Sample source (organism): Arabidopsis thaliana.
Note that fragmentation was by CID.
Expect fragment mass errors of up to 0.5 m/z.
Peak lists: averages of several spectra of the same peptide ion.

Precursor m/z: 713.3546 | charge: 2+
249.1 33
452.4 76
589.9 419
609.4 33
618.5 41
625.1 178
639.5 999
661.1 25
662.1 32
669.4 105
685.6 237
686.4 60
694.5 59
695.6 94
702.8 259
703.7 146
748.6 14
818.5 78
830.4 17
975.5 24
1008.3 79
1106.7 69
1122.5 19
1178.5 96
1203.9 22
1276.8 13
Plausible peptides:
* [iTRAQ8plex]-IAEEAGAC[Carbamidomethyl]AVM | 99%
Mods: an iTRAQ 8-plex tag on the N-terminus and carbamidomethylation on C8; Chemical formula: C52[13C]7H100N15[15N]O20S2; Bonds covered: 6 of 10; Residues whose order the peaks leave open: A2-E3, E4-A5, G6-C8
Marked peaks:
- y(2), 249.1
- b(3), 618.5
- b(5), 818.5
- y(10), 1008.3
- b(8), 1106.7
- b(10), 1276.8